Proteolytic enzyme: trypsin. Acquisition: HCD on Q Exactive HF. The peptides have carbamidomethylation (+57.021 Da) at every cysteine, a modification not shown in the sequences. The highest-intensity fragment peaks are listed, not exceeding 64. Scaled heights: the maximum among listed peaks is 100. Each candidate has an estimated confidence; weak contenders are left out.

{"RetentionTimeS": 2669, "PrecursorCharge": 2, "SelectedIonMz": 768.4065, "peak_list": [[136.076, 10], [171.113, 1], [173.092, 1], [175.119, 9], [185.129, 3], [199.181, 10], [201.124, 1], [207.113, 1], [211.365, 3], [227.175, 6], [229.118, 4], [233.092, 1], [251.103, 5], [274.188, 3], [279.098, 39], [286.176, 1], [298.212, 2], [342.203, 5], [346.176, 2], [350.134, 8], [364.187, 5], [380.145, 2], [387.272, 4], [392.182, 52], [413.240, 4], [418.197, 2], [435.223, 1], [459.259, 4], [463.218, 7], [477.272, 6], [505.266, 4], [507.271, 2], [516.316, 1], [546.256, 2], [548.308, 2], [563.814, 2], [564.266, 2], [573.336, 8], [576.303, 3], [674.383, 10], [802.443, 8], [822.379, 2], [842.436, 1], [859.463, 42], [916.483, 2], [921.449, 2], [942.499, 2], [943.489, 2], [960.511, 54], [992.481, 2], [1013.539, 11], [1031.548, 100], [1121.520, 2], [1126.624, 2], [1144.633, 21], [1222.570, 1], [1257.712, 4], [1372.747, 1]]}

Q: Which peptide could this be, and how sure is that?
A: YDLIATGQTGELVR - 99%

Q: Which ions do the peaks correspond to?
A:
175.119 y1+
274.188 y2+
387.272 y3+
516.316 y4+
573.336 y5+
674.383 y6+
802.443 y7+
859.463 y8+
960.511 y9+
1031.548 y10+
1144.633 y11+
1257.712 y12+
1372.747 y13+
279.098 b2+
392.182 b3+
505.266 b4+
576.303 b5+
842.436 y8-NH3+
942.499 y9-H2O+
943.489 y9-NH3+
1013.539 y10-H2O+
507.271 y10-H2O++
1126.624 y11-H2O+
563.814 y11-H2O++
251.103 a2+
364.187 a3+
477.272 a4+
548.308 a5+
173.092 internal AT
185.129 internal IA
199.181 internal LI-CO
201.124 internal DL-CO
227.175 internal LI
229.118 internal DL
286.176 internal IAT
298.212 internal LIA
342.203 internal DLI
413.240 internal DLIA
136.076 imm Y

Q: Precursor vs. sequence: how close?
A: Calculated m/z: 768.4068; error: -0.4 ppm.

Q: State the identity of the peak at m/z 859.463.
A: That's y8+ at m/z 859.463, in other words the last 8 residues (GQTGELVR), charge 1+.